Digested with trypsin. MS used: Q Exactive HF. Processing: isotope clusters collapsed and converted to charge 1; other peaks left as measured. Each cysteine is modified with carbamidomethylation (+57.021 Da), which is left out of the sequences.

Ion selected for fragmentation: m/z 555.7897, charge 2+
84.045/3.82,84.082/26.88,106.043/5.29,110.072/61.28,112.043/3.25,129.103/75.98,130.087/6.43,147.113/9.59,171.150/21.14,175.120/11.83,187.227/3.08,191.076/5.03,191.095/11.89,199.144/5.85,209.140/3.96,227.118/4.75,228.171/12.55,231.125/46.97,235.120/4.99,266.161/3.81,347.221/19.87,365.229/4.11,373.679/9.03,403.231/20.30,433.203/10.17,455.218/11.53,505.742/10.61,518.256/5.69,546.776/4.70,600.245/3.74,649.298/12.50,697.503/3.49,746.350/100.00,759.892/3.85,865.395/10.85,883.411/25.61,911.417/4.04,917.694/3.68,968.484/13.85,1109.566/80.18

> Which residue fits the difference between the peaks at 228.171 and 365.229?
The interval measures 137.058 and matches histidine (H), residue mass 137.059.

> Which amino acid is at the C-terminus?
K, that is, lysine.

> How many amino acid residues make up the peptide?
A total of 10 residues.

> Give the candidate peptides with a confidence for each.
VKHPMDAGQK - very high, 99%

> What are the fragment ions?
84.045 → immonium Q-NH3
84.082 → immonium K-NH3
110.072 → immonium H
129.103 → y1-H2O
130.087 → y1-NH3
147.113 → y1
228.171 → b2
235.120 → HP internal
266.161 → KH internal
347.221 → b3-H2O
365.229 → b3
373.679 → y7++
403.231 → y4
433.203 → y8-H2O++
518.256 → y5
600.245 → PMDAGQ internal
649.298 → y6
746.350 → y7
865.395 → y8-H2O
883.411 → y8